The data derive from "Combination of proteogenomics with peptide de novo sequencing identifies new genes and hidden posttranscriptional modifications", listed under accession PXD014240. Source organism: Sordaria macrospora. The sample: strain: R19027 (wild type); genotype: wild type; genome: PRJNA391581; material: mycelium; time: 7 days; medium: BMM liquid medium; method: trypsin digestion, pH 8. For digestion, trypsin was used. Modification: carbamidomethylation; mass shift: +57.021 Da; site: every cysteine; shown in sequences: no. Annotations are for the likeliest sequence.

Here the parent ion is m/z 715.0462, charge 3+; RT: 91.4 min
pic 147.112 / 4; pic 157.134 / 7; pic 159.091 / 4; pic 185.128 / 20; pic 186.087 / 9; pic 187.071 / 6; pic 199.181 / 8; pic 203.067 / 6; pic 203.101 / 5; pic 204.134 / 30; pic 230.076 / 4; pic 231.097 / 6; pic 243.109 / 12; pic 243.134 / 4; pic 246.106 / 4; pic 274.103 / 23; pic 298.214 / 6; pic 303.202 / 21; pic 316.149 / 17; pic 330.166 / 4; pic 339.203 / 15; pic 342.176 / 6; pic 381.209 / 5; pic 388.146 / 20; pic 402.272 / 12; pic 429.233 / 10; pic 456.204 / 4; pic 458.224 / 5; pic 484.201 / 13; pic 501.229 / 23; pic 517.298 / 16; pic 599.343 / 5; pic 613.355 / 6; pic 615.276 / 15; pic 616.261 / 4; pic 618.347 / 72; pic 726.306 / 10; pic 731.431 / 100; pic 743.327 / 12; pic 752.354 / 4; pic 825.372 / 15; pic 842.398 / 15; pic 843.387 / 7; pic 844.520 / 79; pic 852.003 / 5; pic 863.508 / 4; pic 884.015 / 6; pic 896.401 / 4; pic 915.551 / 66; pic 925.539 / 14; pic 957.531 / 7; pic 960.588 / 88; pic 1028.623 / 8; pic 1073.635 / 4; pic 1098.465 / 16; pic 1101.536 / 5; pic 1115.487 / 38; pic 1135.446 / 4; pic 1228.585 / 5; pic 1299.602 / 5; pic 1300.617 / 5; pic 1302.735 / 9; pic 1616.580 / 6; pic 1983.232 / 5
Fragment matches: y1 = 147.11 | internal IA-CO = 157.13 | internal IA = 185.13 | internal AN = 186.09 | internal DA = 187.07 | b2 = 203.07 | y2 = 204.13 | internal NQ = 243.11 | internal EI = 243.13 | a3 = 246.11 | b3 = 274.10 | internal IAI = 298.21 | y3 = 303.20 | internal TDV = 316.15 | internal ITD = 330.17 | internal NIN = 342.18 | b4 = 388.15 | y4 = 402.27 | internal ITDV = 429.23 | b5-NH3 = 484.20 | b5 = 501.23 | y5 = 517.30 | y12-NH3++ = 599.34 | b6 = 615.28 | y6 = 618.35 | b7-NH3 = 726.31 | y7 = 731.43 | b7 = 743.33 | b8-NH3 = 825.37 | b8 = 842.40 | y8 = 844.52 | y9 = 915.55 | y10 = 1028.62 | b11-NH3 = 1098.47 | b11 = 1115.49 | b12 = 1228.59 | b13 = 1299.60
Match: SDANINQVSGEIAIITDVVGK 0.99
Elemental formula: C91H155N25O34
Calculated mass: 2142.1168 Da
Error: -0.0 ppm
Bond coverage: 17 of 20
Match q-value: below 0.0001
Organism: Sordaria macrospora